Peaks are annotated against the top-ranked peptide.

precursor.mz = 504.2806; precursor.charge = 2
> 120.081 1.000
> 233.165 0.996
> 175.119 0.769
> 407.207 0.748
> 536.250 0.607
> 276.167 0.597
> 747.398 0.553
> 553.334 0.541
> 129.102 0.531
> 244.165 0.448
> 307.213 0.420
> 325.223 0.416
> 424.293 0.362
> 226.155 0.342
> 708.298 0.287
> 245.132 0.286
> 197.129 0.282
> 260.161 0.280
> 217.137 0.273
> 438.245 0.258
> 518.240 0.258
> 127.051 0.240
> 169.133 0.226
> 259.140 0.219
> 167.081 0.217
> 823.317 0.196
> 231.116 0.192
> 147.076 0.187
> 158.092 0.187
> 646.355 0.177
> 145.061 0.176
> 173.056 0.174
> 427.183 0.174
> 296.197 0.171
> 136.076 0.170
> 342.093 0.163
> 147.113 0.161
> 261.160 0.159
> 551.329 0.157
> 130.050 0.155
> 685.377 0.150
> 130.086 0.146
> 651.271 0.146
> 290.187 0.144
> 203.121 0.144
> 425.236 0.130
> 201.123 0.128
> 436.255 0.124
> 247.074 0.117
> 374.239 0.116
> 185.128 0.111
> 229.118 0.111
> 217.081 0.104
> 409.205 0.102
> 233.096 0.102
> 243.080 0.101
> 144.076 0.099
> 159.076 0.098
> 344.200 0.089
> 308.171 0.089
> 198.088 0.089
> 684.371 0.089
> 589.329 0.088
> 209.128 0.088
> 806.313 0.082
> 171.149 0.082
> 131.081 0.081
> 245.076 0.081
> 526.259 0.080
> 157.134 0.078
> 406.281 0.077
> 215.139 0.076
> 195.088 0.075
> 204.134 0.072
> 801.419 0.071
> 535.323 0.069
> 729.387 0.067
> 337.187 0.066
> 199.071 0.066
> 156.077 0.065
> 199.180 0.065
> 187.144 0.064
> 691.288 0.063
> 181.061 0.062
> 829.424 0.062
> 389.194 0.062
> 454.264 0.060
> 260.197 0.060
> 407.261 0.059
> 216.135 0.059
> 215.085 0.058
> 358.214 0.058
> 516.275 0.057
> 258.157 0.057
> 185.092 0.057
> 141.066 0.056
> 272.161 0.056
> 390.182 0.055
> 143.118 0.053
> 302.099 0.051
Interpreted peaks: 147.11 is y1 +K | 204.13 is y2 +G | 374.24 is y4 +GL | 589.33 is y7 +GGT | 646.36 is y8 +G | 747.40 is y9 +T | 261.16 is b2 +FI | 129.10 is y1-H2O | 130.09 is y1-NH3 | 729.39 is y9-H2O | 344.20 is b3-H2O | 233.17 is a2 | 120.08 is Imm-F
Matches:
  FITGGGTGLGK | 90%
PTMs: none; Molecular formula: C45H74N12O14; Monoisotopic mass: 1006.5447 Da; Cleavages seen: 6 of 10; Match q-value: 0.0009; Protein match: 2,4-dienoyl-CoA reductase [(3E)-enoyl-CoA-producing], mitochondrial (Decr1, Q9CQ62); Observed mass: 1006.547 Da; Peptide ends: one end was not made by the enzyme; Order not fixed by the main ion series: F1-I2, G5-T7, G8-L9

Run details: The sample was taken from Mus musculus. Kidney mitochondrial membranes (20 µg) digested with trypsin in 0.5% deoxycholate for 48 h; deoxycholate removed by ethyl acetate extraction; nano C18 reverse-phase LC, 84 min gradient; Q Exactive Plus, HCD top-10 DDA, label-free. Experimental condition: material: kidney mitochondrial membranes; genotype: Ndufs4 knockout (-/-); health: Leigh syndrome model; time: age 4-5 weeks. Proteins were cut into peptides with trypsin. Ions fragmented via HCD.